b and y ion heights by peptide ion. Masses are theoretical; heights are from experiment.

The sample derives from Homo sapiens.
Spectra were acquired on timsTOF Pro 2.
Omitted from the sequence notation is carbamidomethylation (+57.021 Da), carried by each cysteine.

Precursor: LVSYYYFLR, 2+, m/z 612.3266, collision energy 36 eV
300.192/21.92 b3
435.271/28.32 y3
598.335/38.82 y4
626.318/16.21 b5
761.398/38.57 y5
924.461/32.89 y6
936.450/15.98 b7
1011.493/100.00 y7
1110.562/18.49 y8

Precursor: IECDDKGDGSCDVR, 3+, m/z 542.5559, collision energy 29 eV
243.134/64.45 b2
274.187/76.32 y2
403.165/54.05 b3
554.738/77.78 y10++
612.251/51.86 y11++
636.277/52.59 y5
676.740/100.00 b12++
692.267/97.02 y12++
693.298/65.19 y6
756.788/59.28 y13++
865.347/74.07 y8
1223.496/48.14 y11

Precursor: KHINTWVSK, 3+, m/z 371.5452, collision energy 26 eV
234.145/100.00 y2
266.161/24.60 b2
333.213/55.57 y3
379.245/77.78 b3
492.767/93.65 y8++
493.288/71.44 b4
519.293/23.01 y4
594.336/61.91 b5
620.340/51.61 y5
734.383/44.43 y6

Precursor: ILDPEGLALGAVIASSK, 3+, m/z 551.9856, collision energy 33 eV
321.177/65.28 y3
392.214/83.45 y4
505.298/52.88 y5
568.298/82.67 b5
604.366/74.37 y6
625.319/96.68 b6
675.404/61.13 y7
732.425/74.37 y8
738.403/66.11 b7
809.440/88.43 b8
845.509/100.00 y9
916.546/61.13 y10
1086.652/37.18 y12

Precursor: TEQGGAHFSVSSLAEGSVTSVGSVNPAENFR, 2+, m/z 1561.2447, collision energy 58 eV
565.273/93.46 y4
681.295/58.69 b7
733.363/9.78 y6
1189.596/26.10 y11
1563.776/100.00 y15

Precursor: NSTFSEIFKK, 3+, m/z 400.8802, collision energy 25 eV
303.130/61.77 b3
376.221/60.45 y6++
422.276/53.76 y3
449.755/46.66 y7++
450.198/39.11 b4
535.360/61.33 y4
537.230/35.55 b5
543.795/47.56 y9++
664.403/34.23 y5
751.435/100.00 y6
898.503/18.66 y7

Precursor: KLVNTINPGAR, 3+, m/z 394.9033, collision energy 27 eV
303.178/30.57 y3
341.255/28.76 b3
400.230/66.60 y4
455.298/29.00 b4
471.262/12.70 y9++
514.273/100.00 y5
556.345/53.12 b5
627.357/19.43 y6
669.429/12.95 b6
783.472/11.40 b7
842.448/8.03 y8

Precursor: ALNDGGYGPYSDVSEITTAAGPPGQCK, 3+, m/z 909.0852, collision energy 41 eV
307.143/40.17 y2
471.220/31.14 b5
493.740/63.11 y10++
528.241/48.36 b6
544.264/74.61 y11++
589.276/73.78 y5
686.329/36.06 y6
691.305/18.85 b7
743.350/69.67 y7
748.326/56.56 b8
814.388/100.00 y8
885.425/28.69 y9
986.472/44.25 y10
1008.442/26.22 b10
1087.520/44.25 y11
1210.501/18.03 b12
1309.570/64.78 b13
1525.644/40.97 b15
1638.728/25.40 b16

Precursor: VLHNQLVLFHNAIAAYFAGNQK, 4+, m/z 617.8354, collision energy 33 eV
275.171/22.30 y2
332.674/31.84 y6++
389.214/24.32 y3
402.740/28.83 b7++
414.206/27.81 y7++
446.236/45.87 y4
464.262/15.04 b4
517.273/27.81 y5
577.304/14.28 y11++
592.320/26.07 b5
601.346/28.83 b10++
634.325/28.08 y12++
658.367/34.33 b11++
664.341/68.65 y6
693.886/100.00 b12++
702.855/20.56 y13++
705.404/15.28 b6
750.428/26.56 b13++
785.946/18.30 b14++
804.473/22.06 b7
821.465/25.81 b15++
827.405/40.11 y7
898.442/22.56 y8
902.996/17.30 b16++
917.557/19.80 b8
969.479/9.77 y9
976.531/12.03 b17++
1064.625/11.28 b9
1267.643/23.80 y12

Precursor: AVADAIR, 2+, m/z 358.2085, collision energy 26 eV
357.177/20.96 b4
359.240/61.13 y3
474.267/35.82 y4
545.304/100.00 y5
644.373/18.99 y6

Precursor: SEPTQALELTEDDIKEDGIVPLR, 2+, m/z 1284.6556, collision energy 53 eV
385.256/89.16 y3
543.241/62.65 b5
614.278/100.00 b6
654.430/80.71 y6
969.489/44.58 b9

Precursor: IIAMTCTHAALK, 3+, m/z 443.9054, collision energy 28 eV
402.271/75.00 y4
516.752/16.43 y9++
539.330/76.42 y5
552.270/100.00 y10++
592.302/45.70 b11++
640.378/26.44 y6
800.408/20.72 y7
901.456/39.28 y8